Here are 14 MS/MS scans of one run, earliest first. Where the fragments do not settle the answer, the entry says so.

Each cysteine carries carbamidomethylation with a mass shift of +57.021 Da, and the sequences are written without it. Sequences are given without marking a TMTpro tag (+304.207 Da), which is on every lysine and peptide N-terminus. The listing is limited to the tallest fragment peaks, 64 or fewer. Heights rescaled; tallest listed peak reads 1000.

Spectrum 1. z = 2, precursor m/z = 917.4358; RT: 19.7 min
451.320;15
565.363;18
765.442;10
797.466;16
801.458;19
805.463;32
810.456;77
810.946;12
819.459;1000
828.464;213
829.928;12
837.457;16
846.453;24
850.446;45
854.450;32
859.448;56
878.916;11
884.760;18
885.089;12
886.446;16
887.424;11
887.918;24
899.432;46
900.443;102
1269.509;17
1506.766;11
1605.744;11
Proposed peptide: HRS(ph)HS(ph)AEGGK, probability 90%
Chemical formula: C58[13C]14H120N20[15N]4O27P2
Calculated monoisotopic mass: 1832.8581 Da
Intensity explained: 3%
Ions assigned:
  451.320 y1+
  565.363 y3+
  765.442 y5+
  1269.509 b7+

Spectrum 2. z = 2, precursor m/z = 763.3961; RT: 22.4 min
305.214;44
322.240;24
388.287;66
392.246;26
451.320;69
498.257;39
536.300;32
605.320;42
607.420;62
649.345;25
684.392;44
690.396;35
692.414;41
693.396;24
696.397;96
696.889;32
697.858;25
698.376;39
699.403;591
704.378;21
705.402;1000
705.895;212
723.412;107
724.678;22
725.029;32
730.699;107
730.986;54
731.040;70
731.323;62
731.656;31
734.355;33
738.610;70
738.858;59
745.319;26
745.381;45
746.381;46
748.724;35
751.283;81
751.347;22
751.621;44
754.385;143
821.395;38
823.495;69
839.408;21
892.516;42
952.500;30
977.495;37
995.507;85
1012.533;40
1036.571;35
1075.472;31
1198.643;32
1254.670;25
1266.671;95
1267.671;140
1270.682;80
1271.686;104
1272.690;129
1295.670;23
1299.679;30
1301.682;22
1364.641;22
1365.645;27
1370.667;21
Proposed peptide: SGSS(ph)SERK, probability 90%
Chemical formula: C47[13C]14H107N14[15N]4O24P
Calculated monoisotopic mass: 1524.7794 Da
Intensity explained: 14%
Ions assigned:
  305.214 cleaved tag
  392.246 b1+
  451.320 y1+
  536.300 b3+
  605.320 b4-H3PO4+
  607.420 y2+
  754.385 p-H2O++
  821.395 b6-H3PO4+
  823.495 y4+
  892.516 y5-H3PO4+
  977.495 b7-H3PO4+
  1036.571 y7-H3PO4+
  1075.472 b7+

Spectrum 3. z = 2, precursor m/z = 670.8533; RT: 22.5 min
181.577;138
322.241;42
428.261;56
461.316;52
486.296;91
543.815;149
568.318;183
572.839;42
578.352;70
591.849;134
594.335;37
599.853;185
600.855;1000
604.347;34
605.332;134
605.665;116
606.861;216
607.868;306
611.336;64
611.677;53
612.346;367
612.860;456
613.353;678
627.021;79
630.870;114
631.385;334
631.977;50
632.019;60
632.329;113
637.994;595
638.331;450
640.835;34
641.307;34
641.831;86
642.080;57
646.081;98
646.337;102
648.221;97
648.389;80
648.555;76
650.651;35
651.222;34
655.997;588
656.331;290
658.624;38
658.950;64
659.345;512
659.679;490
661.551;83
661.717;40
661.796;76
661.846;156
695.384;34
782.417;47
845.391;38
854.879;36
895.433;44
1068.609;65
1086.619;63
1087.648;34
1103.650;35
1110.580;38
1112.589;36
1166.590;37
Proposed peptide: RST(ph)PSGPVR, probability 80%; RS(ph)TPSGPVR, probability 5%
Ions assigned (first sequence):
  428.261 y4+
  461.316 b1+
  594.335 y6-H2O+
  612.346 y6+
  631.385 b3-H3PO4+
  661.846 p-H2O++
  695.384 y7-H3PO4+
  782.417 y8-H3PO4+
  895.433 b5-H2O+
  1068.609 b8-H3PO4+
  1166.590 b8+

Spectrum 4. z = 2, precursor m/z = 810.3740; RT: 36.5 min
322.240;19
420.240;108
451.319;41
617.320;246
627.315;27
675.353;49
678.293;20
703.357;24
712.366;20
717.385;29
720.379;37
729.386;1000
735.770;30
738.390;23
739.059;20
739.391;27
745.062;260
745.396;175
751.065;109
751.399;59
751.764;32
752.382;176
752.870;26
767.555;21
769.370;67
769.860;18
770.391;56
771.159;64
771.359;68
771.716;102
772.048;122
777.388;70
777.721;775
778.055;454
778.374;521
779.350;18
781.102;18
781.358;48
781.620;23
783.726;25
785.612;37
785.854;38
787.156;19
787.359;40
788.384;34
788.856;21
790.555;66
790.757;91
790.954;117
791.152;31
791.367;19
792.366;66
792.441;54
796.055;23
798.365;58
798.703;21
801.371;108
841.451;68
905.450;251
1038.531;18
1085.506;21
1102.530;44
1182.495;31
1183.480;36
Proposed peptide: DQS(ph)PSQM(ox)ASLR, probability 60%
Ions assigned:
  420.240 b1+
  617.320 b3-H3PO4+
  703.357 y6-H2O+
  778.374 p-CH4SO++
  791.367 y7-NH3+
  801.371 p-H2O++
  841.451 y8-CH4SO+
  905.450 y8+
  1102.530 y10-H3PO4+
  1182.495 y10-H2O+
  1183.480 y10-NH3+

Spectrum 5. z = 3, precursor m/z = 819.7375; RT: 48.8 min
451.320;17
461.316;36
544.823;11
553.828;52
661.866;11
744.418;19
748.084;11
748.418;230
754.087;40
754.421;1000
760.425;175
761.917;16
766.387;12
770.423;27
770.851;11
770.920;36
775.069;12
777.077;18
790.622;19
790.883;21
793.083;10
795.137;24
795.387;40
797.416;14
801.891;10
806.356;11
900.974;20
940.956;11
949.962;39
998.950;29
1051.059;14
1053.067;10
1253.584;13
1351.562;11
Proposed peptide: RPGS(ph)VSS(ph)TDQERELK, probability 40%; RPGS(ph)VS(ph)STDQERELK, probability 25%; RPGSVS(ph)S(ph)TDQERELK, probability 20%
Ions assigned (first sequence):
  451.320 y1+
  461.316 b1+
  544.823 y6-H2O++
  553.828 y6++
  661.866 y8++
  949.962 y14-H3PO4++
  998.950 y14++
  1253.584 b9-H3PO4+
  1351.562 b9+

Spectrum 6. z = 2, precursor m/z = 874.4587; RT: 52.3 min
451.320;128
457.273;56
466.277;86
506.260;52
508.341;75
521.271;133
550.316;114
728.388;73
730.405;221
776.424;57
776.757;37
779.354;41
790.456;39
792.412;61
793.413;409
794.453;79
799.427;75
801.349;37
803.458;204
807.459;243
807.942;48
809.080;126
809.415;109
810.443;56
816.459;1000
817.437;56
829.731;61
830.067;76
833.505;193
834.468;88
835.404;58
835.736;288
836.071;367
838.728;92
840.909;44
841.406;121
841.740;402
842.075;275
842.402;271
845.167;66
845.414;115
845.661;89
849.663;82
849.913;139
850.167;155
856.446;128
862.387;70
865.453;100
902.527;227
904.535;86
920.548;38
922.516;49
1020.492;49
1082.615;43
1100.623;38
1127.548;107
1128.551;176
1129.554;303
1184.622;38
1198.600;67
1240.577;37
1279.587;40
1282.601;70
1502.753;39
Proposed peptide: SGTPTS(ph)PVEGK, probability 90%; SGTPT(ph)SPVEGK, probability 10%
Chemical formula: C60[13C]14H125N14[15N]4O27P
Calculated monoisotopic mass: 1746.9050 Da
Intensity explained: 16%
Ions assigned (first sequence):
  451.320 y1+
  508.341 y2+
  550.316 b3+
  730.405 b5-H2O+
  817.437 b6-H3PO4+
  833.505 y5+
  865.453 p-H2O++
  902.527 y6-H3PO4+
  1100.623 y8-H3PO4+
  1198.600 y8+
  1240.577 b9+
  1279.587 b10-H2O+

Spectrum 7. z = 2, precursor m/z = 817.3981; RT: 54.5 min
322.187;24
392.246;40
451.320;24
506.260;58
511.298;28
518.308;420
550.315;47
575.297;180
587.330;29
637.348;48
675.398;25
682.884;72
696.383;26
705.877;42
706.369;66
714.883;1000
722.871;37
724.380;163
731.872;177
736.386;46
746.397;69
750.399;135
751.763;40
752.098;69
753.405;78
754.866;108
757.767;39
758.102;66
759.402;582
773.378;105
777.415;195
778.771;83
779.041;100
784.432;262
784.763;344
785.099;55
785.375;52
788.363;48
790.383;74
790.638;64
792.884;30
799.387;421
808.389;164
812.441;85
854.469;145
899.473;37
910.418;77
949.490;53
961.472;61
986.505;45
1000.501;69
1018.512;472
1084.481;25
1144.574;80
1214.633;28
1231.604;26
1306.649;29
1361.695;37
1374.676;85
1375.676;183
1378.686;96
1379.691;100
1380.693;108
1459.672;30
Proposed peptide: SGTSSPQS(ph)PVFR, probability 99%
Chemical formula: C61[13C]7H110N17[15N]2O25P
Calculated monoisotopic mass: 1632.7833 Da
Intensity explained: 26%
Ions assigned:
  322.187 y2+
  392.246 b1+
  518.308 y4+
  550.315 b3+
  587.330 y5-H3PO4+
  637.348 b4+
  696.383 a5+
  706.369 b5-H2O+
  724.380 b5+
  808.389 p-H2O++
  812.441 y7-H3PO4+
  899.473 y8-H3PO4+
  910.418 y7+
  949.490 b7+
  986.505 y9-H3PO4+
  1018.512 b8-H3PO4+
  1084.481 y9+
  1144.574 y11-H3PO4+
  1214.633 b10-H3PO4+
  1361.695 b11-H3PO4+
  1459.672 b11+

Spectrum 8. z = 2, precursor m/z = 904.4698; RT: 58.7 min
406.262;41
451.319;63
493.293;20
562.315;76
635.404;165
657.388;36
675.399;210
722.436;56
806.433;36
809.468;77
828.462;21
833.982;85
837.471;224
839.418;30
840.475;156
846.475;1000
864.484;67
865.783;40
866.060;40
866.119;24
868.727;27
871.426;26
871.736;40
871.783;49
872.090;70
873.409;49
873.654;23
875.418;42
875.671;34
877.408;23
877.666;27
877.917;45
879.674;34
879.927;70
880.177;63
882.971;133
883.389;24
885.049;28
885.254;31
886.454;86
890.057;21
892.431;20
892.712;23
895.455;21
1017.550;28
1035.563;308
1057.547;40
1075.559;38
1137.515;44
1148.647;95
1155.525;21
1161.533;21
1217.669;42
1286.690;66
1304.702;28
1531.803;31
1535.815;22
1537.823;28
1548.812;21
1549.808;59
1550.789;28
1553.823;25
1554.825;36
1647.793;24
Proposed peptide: TSS(ph)LPESSPSK, probability 99%
Chemical formula: C62[13C]14H129N14[15N]4O29P
Calculated monoisotopic mass: 1806.9262 Da
Intensity explained: 28%
Ions assigned:
  406.262 b1+
  451.319 y1+
  493.293 b2+
  562.315 b3-H3PO4+
  635.404 y3+
  675.399 b4-H3PO4+
  722.436 y4+
  809.468 y5+
  1017.550 y7-H2O+
  1035.563 y7+
  1075.559 b8-H3PO4+
  1148.647 y8+
  1155.525 b8-H2O+
  1217.669 y9-H3PO4+
  1304.702 y10-H3PO4+

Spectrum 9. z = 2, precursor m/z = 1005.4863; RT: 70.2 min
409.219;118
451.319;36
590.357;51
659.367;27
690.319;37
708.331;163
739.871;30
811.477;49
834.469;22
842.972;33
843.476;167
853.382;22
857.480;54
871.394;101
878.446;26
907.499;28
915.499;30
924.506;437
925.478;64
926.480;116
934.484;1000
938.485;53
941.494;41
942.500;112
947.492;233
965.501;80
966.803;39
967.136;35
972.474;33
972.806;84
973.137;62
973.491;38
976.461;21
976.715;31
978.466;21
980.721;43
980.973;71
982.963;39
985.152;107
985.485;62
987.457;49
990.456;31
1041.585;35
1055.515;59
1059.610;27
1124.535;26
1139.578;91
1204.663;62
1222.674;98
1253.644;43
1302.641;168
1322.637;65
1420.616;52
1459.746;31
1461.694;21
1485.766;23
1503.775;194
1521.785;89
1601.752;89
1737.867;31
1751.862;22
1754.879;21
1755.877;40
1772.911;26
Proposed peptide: ERPTS(ph)AIYPSDSFR, probability 95%
Chemical formula: C79[13C]7H134N21[15N]2O30P
Calculated monoisotopic mass: 2008.9580 Da
Intensity explained: 27%
Ions assigned:
  409.219 y3+
  590.357 b2+
  690.319 y6-H2O+
  708.331 y6+
  739.871 y13-H3PO4++
  853.382 y7-H2O+
  857.480 b5-H3PO4+
  871.394 y7+
  1055.515 y9+
  1124.535 y10-H3PO4+
  1139.578 b7+
  1204.663 b8-H3PO4+
  1302.641 b8+
  1322.637 y12-H3PO4+
  1420.616 y12+
  1503.775 b11-H3PO4+
  1601.752 b11+
  1737.867 b13-H3PO4+

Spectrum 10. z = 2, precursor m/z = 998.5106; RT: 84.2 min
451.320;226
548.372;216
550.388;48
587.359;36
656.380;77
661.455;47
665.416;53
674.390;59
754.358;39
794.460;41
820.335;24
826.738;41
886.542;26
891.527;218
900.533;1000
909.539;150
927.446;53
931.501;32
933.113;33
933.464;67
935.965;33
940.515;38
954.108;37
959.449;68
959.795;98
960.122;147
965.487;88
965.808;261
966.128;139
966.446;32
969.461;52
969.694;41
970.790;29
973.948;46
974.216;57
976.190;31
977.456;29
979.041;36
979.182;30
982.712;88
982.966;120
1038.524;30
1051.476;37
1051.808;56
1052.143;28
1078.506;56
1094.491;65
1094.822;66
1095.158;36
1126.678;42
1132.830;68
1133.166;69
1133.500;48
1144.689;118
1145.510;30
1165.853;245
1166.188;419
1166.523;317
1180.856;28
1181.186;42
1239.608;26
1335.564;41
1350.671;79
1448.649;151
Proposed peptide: RGSS(ph)PGS(ph)LEIPK, probability 50%; RGS(ph)S(ph)PGSLEIPK, probability 25%; RGS(ph)SPGS(ph)LEIPK, probability 15%
Ions assigned (first sequence):
  451.320 y1+
  548.372 y2+
  587.359 b3-H2O+
  661.455 y3+
  674.390 b4-H3PO4+
  754.358 b4-H2O+
  1126.678 y8-H3PO4+
  1335.564 b9+
  1350.671 b10-H3PO4+
  1448.649 b10+

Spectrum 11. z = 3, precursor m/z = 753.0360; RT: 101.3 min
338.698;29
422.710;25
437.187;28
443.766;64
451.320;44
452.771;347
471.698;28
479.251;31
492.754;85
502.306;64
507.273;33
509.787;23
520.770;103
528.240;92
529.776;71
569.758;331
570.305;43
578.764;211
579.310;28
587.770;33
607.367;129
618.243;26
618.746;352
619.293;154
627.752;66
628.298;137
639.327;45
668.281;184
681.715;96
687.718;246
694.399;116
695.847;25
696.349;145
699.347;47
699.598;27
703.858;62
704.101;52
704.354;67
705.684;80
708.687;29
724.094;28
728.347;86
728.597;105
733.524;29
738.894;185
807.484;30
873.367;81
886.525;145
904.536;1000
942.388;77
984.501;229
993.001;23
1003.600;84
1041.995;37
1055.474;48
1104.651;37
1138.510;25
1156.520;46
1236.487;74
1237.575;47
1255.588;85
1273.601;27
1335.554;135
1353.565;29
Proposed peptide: SDS(ph)QAS(ph)LTVPLSPHVVR, probability 65%; S(ph)DSQAS(ph)LTVPLSPHVVR, probability 35%
Ions assigned (first sequence):
  338.698 y6-H2O++
  443.766 y8-H2O++
  452.771 y8++
  502.306 y9++
  507.273 b2+
  607.367 y5+
  694.399 y6+
  704.354 b4-H3PO4+
  807.484 y7+
  873.367 b5+
  886.525 y8-H2O+
  904.536 y8+
  942.388 b6-H3PO4+
  993.001 b16-H3PO4++
  1003.600 y9+
  1041.995 b16++
  1055.474 b7-H3PO4+
  1104.651 y10+
  1156.520 b8-H3PO4+
  1236.487 b8-H2O+
  1255.588 b9-H3PO4+
  1335.554 b9-H2O+
  1353.565 b9+

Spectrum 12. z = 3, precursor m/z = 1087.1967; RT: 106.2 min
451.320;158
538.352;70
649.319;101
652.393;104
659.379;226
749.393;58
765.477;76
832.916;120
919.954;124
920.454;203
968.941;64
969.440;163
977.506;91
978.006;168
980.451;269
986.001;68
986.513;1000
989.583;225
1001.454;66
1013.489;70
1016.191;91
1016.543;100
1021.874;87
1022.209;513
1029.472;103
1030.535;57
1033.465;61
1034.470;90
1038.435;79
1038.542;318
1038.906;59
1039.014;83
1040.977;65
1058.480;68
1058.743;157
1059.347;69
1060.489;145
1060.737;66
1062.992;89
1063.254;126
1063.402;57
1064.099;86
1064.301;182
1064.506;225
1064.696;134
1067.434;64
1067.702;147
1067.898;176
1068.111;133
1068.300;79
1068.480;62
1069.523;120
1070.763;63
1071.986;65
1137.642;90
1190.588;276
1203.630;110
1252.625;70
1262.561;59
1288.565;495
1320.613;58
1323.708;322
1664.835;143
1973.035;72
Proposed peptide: ERS(ph)PGS(ph)PLPPLPEDGEGSEVINSK, probability 90%
Chemical formula: C122[13C]14H223N31[15N]4O52P2
Calculated monoisotopic mass: 3258.5708 Da
Intensity explained: 46%
Ions assigned:
  451.320 y1+
  538.352 y2+
  649.319 internal PPLPED
  652.393 y3+
  659.379 b3-H3PO4+
  749.393 b11-H3PO4++
  765.477 y4+
  832.916 y13++
  919.954 b14-H3PO4++
  920.454 b14-H3PO4++ isotope
  968.941 b14++
  977.506 y16-H2O++
  978.006 y16-NH3++
  980.451 b6-H3PO4+
  986.513 y16++
  1137.642 y8+
  1190.588 b8-H3PO4+
  1288.565 b8+
  1323.708 y10+
  1664.835 y13+

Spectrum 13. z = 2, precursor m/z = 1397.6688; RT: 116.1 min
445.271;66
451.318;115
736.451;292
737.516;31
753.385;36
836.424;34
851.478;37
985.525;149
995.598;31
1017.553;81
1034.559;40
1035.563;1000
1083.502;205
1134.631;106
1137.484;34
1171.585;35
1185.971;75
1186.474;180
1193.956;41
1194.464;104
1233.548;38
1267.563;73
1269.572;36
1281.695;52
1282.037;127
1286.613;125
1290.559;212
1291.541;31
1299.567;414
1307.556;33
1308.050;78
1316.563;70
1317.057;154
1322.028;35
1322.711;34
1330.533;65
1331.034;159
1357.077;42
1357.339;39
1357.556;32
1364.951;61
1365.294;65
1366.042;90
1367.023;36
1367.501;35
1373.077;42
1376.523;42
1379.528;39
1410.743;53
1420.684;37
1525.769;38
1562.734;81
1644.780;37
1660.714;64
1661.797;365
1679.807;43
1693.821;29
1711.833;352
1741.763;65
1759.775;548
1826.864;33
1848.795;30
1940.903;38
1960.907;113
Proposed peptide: AS(ph)PITNDGEDEFVPSDGLDK, probability 99%
Chemical formula: C105[13C]14H187N24[15N]4O46P
Calculated monoisotopic mass: 2793.3243 Da
Intensity explained: 60%
Ions assigned:
  445.271 b2-H3PO4+
  451.318 y1+
  736.451 y4+
  753.385 b4+
  836.424 b5-H2O+
  851.478 y5+
  985.525 b7-H3PO4+
  1017.553 y7-H2O+
  1035.563 y7+
  1083.502 b7+
  1134.631 y8+
  1171.585 b9-H3PO4+
  1269.572 b9+
  1281.695 y9+
  1286.613 b10-H3PO4+
  1410.743 y10+
  1525.769 y11+
  1562.734 b12-H3PO4+
  1660.714 b12+
  1661.797 b13-H3PO4+
  1693.821 y13-H2O+
  1711.833 y13+
  1741.763 b13-H2O+
  1759.775 b13+
  1826.864 y14+
  1940.903 y15+
  1960.907 b16-H3PO4+

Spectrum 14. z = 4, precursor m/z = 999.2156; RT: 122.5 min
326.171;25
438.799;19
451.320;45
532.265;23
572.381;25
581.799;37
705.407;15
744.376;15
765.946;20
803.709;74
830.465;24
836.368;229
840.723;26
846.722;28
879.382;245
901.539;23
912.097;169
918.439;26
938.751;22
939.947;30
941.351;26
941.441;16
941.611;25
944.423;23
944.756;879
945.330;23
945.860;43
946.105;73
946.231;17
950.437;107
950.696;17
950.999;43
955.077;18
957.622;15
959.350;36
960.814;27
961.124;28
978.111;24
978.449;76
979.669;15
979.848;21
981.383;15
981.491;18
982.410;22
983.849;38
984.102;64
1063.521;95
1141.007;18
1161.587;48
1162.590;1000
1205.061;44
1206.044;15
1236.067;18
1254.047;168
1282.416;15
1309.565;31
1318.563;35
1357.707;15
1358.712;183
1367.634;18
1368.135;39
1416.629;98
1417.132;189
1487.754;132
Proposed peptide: TIGENDEVPVEPES(ph)DS(ph)GDEEEEGPIVLGRK, probability 90%
Chemical formula: C150[13C]14H265N37[15N]4O69P2
Calculated monoisotopic mass: 3992.8314 Da
Intensity explained: 73%
Ions assigned:
  326.171 internal EVP
  438.799 y5++
  451.320 y1+
  572.381 y8++
  705.407 b4+
  765.946 y11++
  830.465 y12++
  836.368 y19+++
  879.382 y20+++
  944.756 y22+++
  950.999 y15-H3PO4++
  1063.521 b7+
  1141.007 y17++
  1162.590 b8+
  1205.061 y19-H3PO4++
  1254.047 y19++
  1309.565 y20-H2O++
  1318.563 y20++
  1358.712 b10+
  1367.634 y22-H3PO4++
  1368.135 y22-H3PO4++ isotope
  1416.629 y22++
  1417.132 y22++ isotope
  1487.754 b11+

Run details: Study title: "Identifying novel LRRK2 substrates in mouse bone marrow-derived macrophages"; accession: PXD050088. In terms of species, the sample is from Mus musculus. Sample details: material: bone marrow-derived macrophages. Digestion protease: trypsin. The peptide ions were fragmented by CID; the mass spectrometer was Orbitrap Eclipse.